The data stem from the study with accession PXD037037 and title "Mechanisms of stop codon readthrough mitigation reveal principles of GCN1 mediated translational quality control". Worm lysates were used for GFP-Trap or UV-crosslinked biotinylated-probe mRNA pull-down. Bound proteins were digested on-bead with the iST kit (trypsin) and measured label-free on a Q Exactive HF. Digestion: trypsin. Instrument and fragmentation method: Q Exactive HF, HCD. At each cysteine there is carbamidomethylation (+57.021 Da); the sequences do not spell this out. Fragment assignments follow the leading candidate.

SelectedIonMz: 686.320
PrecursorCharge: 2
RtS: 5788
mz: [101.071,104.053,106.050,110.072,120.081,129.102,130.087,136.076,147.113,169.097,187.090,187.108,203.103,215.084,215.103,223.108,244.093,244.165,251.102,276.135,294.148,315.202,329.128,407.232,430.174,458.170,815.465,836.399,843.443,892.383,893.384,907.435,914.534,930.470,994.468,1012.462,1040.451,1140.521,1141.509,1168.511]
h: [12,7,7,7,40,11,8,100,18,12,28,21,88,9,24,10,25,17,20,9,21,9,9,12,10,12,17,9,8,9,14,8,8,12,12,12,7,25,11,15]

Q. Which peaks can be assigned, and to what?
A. 147.113 y1+, 294.148 y2+, 407.232 y3+, 836.399 y6+, 907.435 y7+, 994.468 y8+, 215.103 b2+, 129.102 y1-H2O+, 130.087 y1-NH3+, 930.470 y8-CH4SO+, 187.108 a2+, 430.174 int. DQW, 101.071 Imm-Q, 104.053 Imm-M, 136.076 Imm-Y

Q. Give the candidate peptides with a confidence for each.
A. VDYSADQWLM(+15.99)K - 0.99

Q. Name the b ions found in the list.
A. b2.

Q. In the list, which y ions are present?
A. y1, y2, y3, y6, y7 and y8.

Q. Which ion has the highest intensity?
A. mz=136.076; ion=Imm-Y; description=the immonium ion of tyrosine

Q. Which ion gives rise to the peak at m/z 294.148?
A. That peak, m/z 294.148, is y2+: the last 2 residues (MK), charge 1+.